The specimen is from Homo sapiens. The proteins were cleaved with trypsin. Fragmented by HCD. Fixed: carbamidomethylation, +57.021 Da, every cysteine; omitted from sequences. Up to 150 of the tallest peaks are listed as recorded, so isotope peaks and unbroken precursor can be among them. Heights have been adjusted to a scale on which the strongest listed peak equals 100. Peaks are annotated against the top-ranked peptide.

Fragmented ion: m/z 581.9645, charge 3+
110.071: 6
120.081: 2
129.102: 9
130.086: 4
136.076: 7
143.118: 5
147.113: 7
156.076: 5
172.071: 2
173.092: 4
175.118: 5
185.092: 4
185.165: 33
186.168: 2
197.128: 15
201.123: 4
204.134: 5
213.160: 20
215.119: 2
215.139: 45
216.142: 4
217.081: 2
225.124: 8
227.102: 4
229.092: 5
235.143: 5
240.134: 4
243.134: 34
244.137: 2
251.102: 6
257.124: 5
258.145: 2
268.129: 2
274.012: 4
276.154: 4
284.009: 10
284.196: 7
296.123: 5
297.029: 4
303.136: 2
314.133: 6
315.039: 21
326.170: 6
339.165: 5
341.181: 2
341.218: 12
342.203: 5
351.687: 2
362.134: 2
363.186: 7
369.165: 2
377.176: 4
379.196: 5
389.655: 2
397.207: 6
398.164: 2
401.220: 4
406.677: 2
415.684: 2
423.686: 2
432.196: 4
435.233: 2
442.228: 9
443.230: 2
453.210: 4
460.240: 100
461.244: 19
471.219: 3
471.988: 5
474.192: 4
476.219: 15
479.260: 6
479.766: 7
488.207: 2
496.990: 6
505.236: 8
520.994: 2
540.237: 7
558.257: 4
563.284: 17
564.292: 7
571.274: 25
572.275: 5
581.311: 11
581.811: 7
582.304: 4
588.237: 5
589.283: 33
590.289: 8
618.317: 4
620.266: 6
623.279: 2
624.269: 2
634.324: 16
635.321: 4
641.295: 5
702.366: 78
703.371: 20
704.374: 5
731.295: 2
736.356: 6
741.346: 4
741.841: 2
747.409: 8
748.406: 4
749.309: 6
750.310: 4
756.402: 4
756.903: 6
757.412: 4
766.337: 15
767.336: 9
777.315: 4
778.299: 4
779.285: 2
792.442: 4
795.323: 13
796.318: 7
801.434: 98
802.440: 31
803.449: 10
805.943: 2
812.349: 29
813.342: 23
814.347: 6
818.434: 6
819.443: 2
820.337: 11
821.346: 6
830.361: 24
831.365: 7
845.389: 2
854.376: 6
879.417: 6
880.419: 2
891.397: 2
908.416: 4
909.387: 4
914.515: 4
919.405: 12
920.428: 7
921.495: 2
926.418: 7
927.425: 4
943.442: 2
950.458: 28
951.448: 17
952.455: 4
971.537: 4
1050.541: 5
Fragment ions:
  460.240 y(4)
  801.434 y(7)
  702.366 y(6)
  215.139 a(2)
  243.134 b(2)
  589.283 y(5)
  185.165 internal IV-CO
  802.440 y(7) 13C
  812.349 b(8)-H2O
  571.274 y(5)-H2O
  830.361 b(8)
  813.342 b(8)-NH3
  703.371 y(6) 13C
  213.160 internal IV
  461.244 y(4) 13C
  803.449 y(7) 13C2
  442.228 y(4)-H2O
  129.102 y(1)-H2O
  590.289 y(5) 13C
  225.124 b(2)-H2O
  831.365 b(8) 13C
  926.418 b(9)-NH3
  363.186 y(3)
  147.113 y(1)
  540.237 b(5)-H2O
  314.133 internal EPS
  814.347 b(8)-NH3 13C
  296.123 internal EPS-H2O
  339.165 b(3)-H2O
  342.203 internal VIE
  572.275 y(5)-H2O 13C
  641.295 b(6)-H2O
  704.374 y(6) 13C2
  229.092 internal NN
  216.142 a(2) 13C
  276.154 y(2)
  227.102 internal EP
  914.515 y(8)
  130.086 y(1)-NH3
  185.092 internal PS
  453.210 b(4)-H2O
  173.092 y(3)-H2O 2+
  558.257 b(5)
  927.425 b(9)-NH3 13C
  971.537 y(9)
  401.220 y(7) 2+
  471.219 b(4)
  258.145 y(2)-H2O
  943.442 b(9)
  244.137 b(2) 13C
  172.071 internal NG
  443.230 y(4)-H2O 13C
  351.687 y(6) 2+
  186.168 internal IV-CO 13C
  217.081 internal SE
Possible peptides: {"ELNNSTNGIVIEPSEK": "99%"}
Mods: none
Theoretical neutral mass: 1742.8687 Da
Precursor error: +1.7 ppm
Intensity explained: 59%
Backbone bonds with an ion: 12 of 15
Protein: BTB/POZ domain-containing protein KCTD2 (KCTD2, Q14681)
Neutral mass: 1742.872 Da